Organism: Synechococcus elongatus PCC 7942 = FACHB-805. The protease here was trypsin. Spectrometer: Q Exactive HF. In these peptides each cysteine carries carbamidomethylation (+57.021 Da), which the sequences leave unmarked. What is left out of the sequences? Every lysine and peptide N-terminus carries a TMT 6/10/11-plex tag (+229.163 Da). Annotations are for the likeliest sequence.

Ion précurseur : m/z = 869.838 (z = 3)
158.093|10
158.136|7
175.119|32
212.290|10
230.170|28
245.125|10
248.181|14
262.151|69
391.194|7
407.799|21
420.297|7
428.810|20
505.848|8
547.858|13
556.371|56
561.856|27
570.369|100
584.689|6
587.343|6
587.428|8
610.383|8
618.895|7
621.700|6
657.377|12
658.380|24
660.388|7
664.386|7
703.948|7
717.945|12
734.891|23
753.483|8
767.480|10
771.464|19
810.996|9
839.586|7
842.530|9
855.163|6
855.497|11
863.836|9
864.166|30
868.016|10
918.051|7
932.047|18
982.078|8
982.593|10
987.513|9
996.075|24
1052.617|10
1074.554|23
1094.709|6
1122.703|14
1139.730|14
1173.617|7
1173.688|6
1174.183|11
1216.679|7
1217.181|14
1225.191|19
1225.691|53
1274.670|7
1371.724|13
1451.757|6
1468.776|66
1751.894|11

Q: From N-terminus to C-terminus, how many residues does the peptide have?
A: The peptide has 20 residues.

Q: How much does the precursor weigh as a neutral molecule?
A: It is 2606.492 Da, since (m/z − 1.00728) × 3 gives that value.

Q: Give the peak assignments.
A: 175.119 (y1) | 262.151 (y2) | 391.194 (y3) | 987.513 (y9) | 1074.554 (y10) | 1173.617 (y11) | 1274.670 (y12) | 1371.724 (y13) | 1468.776 (y14) | 734.891 (y14^2) | 1751.894 (y17) | 587.428 (b1) | 428.810 (b3^2) | 505.848 (b5^2) | 1139.730 (b6) | 570.369 (b6^2) | 618.895 (b7^2) | 717.945 (b9^2) | 767.480 (b10^2) | 810.996 (b11^2) | 868.016 (b13^2) | 932.047 (b14^2) | 996.075 (b15^2) | 1052.617 (b16^2) | 1173.688 (b18^2) | 158.093 (y1-17) | 245.125 (y2-17) | 1451.757 (y14-17) | 839.586 (b3-17) | 420.297 (b3-17^2) | 1122.703 (b6-17) | 561.856 (b6-17^2) | 610.383 (b7-17^2) | 863.836 (precursor-18^3) | 864.166 (precursor-17^3) | 230.170 (whole tag) | 1174.183 (b18^2 M+1)

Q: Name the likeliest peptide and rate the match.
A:
#1 KLRPGEPPTVSGGQQLLESR | confident

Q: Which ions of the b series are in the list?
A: b1, b3, b5, b6, b7, b9, b10, b11, b13, b14, b15, b16 and b18.

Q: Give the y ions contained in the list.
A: y1, y2, y3, y9, y10, y11, y12, y13, y14 and y17.

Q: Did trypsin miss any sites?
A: 1 left uncut: after K1.

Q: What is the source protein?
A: DNA-directed RNA polymerase subunit beta (rpoB, Q31N17), residues 228 to 247; the same sequence is also encoded elsewhere (other genes: 1).